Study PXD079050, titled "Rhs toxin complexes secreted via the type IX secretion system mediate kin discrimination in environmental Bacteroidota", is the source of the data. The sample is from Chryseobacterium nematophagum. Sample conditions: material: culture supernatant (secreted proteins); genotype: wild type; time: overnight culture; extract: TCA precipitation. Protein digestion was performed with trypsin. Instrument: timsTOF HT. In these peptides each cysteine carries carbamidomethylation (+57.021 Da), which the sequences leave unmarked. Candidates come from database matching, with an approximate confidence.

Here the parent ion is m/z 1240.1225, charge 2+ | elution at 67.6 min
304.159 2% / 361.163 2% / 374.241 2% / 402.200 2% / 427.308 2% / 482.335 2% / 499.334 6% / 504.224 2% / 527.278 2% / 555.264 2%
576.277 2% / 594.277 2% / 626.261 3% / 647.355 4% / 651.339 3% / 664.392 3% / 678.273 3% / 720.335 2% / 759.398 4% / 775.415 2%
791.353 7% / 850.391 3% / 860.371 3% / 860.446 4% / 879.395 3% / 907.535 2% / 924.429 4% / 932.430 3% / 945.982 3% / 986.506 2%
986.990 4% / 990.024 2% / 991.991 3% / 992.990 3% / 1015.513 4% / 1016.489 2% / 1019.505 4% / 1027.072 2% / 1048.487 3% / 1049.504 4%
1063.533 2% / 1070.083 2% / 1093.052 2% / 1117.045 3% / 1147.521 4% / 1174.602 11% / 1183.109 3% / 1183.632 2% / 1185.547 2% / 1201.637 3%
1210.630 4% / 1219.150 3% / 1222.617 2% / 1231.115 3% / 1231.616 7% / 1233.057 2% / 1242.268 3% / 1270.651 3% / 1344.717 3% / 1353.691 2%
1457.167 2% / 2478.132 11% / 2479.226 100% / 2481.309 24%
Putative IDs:
1. SSDTTWLSAVSAVNSLTLNDLER [90%]
Formula: C105H171N29O40 | Calculated monoisotopic mass: 2478.2238 Da | Bond coverage: 8 of 22 | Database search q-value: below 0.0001 | Taxon: Chryseobacterium nematophagum | Observed mass: 2478.230 Da
Assigned peaks: parent at 2479.226 | y(10) at 1174.602 | b(7) at 791.353 | parent-NH3(2+) at 1231.616 | y(7) at 860.446 | y(6) at 759.398 | parent-H2O(2+) at 1231.115 | b(8)-H2O at 860.371 | b(10) at 1048.487 | b(6) at 678.273 | y(12) at 1344.717 | y(2) at 304.159